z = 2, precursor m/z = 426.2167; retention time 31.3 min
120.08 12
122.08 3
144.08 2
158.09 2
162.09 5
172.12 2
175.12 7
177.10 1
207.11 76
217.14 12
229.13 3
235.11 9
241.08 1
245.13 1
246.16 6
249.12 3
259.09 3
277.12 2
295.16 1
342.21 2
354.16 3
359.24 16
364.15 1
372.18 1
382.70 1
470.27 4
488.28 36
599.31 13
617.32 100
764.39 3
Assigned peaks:
- 617.32: y5
- 207.11: a2
- 488.28: y4
- 359.24: y3
- 599.31: y5-H2O
- 120.08: imm. F
- 235.11: b2
- 175.12: y1
- 246.16: y2
- 470.27: y4-H2O
- 249.12: int FE-CO
- 764.39: y6
- 259.09: int EE
- 229.13: y2-NH3
- 354.16: int EEL-H2O
- 277.12: int FE
- 342.21: y3-NH3
- 158.09: y1-NH3
- 364.15: b3
- 372.18: int EEL
- 382.70: y6 2+
- 241.08: int EE-H2O
Potential peptides:
#1 SFEELAR, secure
Modified residues: none
Elemental formula: C37H58N10O13
Calculated mass: 850.4185 Da
Cleavages seen: 6 of 6
Order not shown by the fragments: none

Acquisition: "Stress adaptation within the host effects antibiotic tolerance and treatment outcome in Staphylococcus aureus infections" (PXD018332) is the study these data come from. The sample was obtained from Staphylococcus aureus. Sample conditions: extract: insoluble protein fraction, trypsin digest. enzyme=trypsin. Which instrument? Q Exactive.